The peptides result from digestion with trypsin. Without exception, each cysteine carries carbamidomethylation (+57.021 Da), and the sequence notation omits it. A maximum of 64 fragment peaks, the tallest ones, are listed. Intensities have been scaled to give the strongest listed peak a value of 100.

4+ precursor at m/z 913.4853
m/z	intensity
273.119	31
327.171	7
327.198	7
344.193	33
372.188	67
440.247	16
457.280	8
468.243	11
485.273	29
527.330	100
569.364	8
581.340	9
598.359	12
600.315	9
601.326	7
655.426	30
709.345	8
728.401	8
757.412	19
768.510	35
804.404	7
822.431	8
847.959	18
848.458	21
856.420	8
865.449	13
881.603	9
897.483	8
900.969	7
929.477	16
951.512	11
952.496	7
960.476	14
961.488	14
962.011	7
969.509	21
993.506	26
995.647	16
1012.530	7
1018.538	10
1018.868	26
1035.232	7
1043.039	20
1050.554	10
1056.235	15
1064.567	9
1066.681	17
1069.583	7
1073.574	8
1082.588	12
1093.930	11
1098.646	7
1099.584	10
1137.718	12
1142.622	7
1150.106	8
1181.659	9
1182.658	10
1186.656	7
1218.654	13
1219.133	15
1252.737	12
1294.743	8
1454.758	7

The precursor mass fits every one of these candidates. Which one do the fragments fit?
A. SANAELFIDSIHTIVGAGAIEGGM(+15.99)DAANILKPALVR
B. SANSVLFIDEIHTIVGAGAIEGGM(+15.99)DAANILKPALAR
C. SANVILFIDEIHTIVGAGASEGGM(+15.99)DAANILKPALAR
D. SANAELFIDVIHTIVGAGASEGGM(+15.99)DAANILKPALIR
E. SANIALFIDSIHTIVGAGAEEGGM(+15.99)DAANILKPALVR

Answer: C

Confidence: firm
Peak labels: 273.119 [b3], 344.193 [a4], 372.188 [b4], 457.280 [a5], 468.243 [b5-NH3], 485.273 [b5], 527.330 [y5], 569.364 [y11²⁺], 598.359 [b6], 655.426 [y6], 728.401 [b7-NH3], 757.412 [y15²⁺], 768.510 [y7], 865.449 [y17²⁺], 881.603 [y8], 897.483 [b17²⁺], 900.969 [y18²⁺], 929.477 [y19²⁺], 969.509 [y29³⁺], 993.506 [y21²⁺], 995.647 [y9], 1018.538 [y30³⁺], 1018.868 [y30³⁺ isotope], 1043.039 [y22²⁺], 1056.235 [y31³⁺], 1066.681 [y10], 1093.930 [y32³⁺], 1099.584 [y23²⁺], 1137.718 [y11], 1150.106 [y24²⁺], 1218.654 [y25²⁺], 1252.737 [y12]